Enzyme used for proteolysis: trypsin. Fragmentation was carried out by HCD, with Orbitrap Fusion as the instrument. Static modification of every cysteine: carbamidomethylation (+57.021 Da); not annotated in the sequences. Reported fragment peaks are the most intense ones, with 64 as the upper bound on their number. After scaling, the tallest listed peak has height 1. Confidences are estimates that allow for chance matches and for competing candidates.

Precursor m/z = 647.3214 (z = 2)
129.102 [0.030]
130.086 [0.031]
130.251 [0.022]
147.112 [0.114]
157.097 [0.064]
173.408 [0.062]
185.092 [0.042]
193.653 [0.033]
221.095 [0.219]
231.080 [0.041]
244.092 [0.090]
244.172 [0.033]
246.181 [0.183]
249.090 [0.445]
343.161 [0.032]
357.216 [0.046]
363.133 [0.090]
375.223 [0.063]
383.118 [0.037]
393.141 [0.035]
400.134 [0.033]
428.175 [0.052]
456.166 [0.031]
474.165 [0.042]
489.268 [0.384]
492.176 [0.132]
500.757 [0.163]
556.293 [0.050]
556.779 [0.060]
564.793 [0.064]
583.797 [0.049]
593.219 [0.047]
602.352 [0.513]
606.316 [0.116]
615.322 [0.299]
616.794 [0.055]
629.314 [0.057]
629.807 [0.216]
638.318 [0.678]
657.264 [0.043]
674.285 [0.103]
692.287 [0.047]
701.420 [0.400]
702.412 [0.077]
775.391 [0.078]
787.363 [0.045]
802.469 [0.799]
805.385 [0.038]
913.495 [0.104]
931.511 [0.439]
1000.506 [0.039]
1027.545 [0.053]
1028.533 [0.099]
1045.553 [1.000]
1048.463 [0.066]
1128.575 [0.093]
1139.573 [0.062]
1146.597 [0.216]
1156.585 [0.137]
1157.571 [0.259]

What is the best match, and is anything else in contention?
1. M(ox)TNETVINEVK	99%

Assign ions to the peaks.
- 147.112: y1 +K
- 246.181: y2 +V
- 375.223: y3 +E
- 489.268: y4 +N
- 602.352: y5 +I
- 701.420: y6 +V
- 802.469: y7 +T
- 931.511: y8 +E
- 1045.553: y9 +N
- 1146.597: y10 +T
- 249.090: b2 +M(ox)T
- 363.133: b3 +N
- 492.176: b4 +E
- 593.219: b5 +T
- 692.287: b6 +V
- 1048.463: b9 +INE
- 129.102: y1-H2O
- 130.086: y1-NH3
- 357.216: y3-H2O
- 913.495: y8-H2O
- 1027.545: y9-H2O
- 1028.533: y9-NH3
- 564.793: y10-H2O^2+
- 185.092: b2-CH4SO
- 231.080: b2-H2O
- 428.175: b4-CH4SO
- 474.165: b4-H2O
- 674.285: b6-H2O
- 787.363: b7-H2O
- 221.095: a2
- 615.322: p-CH4SO^2+
- 638.318: p-H2O^2+
- 244.092: internal NE
- 343.161: internal NEV

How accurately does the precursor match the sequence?
The deviation from the calculated m/z of 647.3214 is 0.0 ppm.

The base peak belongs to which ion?
At m/z 1045.553 the ion is y9, which denotes the last 9 residues (NETVINEVK), charge 1+.